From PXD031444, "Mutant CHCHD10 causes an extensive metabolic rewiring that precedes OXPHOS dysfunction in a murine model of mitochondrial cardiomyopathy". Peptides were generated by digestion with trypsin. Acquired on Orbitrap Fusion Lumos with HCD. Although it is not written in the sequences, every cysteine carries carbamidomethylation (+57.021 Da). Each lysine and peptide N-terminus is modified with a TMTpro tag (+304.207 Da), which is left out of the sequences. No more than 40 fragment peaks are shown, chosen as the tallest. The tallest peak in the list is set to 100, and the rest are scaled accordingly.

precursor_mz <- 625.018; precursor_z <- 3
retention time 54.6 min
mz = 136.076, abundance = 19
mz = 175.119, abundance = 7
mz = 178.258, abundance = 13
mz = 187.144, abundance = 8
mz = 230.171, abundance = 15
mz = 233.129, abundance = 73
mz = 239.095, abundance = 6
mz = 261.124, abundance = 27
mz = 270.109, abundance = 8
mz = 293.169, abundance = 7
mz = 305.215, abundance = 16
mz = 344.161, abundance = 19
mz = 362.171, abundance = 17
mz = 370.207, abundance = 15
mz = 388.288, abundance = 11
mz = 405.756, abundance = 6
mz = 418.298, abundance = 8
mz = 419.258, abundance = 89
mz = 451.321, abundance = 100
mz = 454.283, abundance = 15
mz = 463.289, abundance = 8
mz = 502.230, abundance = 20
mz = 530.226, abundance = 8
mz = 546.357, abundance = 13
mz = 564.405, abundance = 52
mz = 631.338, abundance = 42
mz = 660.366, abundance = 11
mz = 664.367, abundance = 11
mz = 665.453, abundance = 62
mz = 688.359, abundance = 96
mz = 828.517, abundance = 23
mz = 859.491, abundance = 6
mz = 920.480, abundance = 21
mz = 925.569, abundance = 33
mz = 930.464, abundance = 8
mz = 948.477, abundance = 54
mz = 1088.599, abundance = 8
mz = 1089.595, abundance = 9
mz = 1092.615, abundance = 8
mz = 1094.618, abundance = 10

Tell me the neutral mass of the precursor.
Applying (m/z − 1.00728) × 3 yields 1872.032 Da.

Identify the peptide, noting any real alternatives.
NPN[+0.9840]GPYPYTLK (0.98)

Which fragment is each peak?
immonium Y (136.076); PY-CO internal (233.129); PY internal (261.124); PN[+0.9840]G internal (270.109); tag ion (305.215); PYT-H2O internal (344.161); PYT internal (362.171); y_4-H2O++ (405.756); b_1 (419.258); y_1 (451.321); y_5-H2O++ (454.283); y_5++ (463.289); PN[+0.9840]GPY internal (530.226); y_2 (564.405); b_3 (631.338); a_4 (660.366); y_3 (665.453); b_4 (688.359); y_4 (828.517); a_6 (920.480); y_5 (925.569); b_6-H2O (930.464); b_6 (948.477)

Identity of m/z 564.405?
m/z 564.405, ion y_2, the last 2 residues (LK), charge 1+.

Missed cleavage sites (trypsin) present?
None present.